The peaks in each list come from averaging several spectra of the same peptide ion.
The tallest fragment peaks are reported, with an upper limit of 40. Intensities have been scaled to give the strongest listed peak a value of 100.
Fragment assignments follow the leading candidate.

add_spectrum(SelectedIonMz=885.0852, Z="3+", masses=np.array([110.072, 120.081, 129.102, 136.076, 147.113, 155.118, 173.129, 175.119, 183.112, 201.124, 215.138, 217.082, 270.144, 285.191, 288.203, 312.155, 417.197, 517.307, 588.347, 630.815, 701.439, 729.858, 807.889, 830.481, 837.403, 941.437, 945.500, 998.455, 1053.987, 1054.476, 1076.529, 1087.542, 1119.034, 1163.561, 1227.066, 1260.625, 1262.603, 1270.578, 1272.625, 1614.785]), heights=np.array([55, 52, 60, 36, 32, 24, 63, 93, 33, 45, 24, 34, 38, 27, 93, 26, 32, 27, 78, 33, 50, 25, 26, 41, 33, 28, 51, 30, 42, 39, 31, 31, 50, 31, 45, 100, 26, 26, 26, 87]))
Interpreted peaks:
  175.119 y1 +R
  288.203 y2 +I
  517.307 y4 +QT
  588.347 y5 +A
  701.439 y6 +L
  830.481 y7 +E
  945.500 y8 +D
  1076.529 y9 +M
  1163.561 y10 +S
  1260.625 y11 +P
  630.815 y11++
  1614.785 y14 +PEQ
  807.889 y14++
  998.455 y17++ +DEH
  1119.034 y19++ +LQ
  1227.066 y21++ +SE
  1270.578 y22++ +S
  201.124 b2 +LS
  417.197 b4 +SE
  1053.987 y18-NH3++
  183.112 b2-H2O
  270.144 b3-H2O
  173.129 a2
  215.138 internal TI
  217.082 internal SE
  110.072 immonium H
  1054.476 y18-NH3++ isotope
Best candidate: LSSELQDEHPEQPSMDELAQTIR
Est. probability: 0.99
Modifications: none | Calculated mass: 2652.2337 Da | Bond coverage: 15 of 22 | Protein: Heat shock protein HspQ (hspQ, P0AB20) | Protein positions: 73-95 | Organism: Escherichia coli | Stretches of unproven order: S3-E4, L5-Q6, D7-H9, P10-Q12, Q20-T21

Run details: Species: Escherichia coli. Fragmentation method: HCD.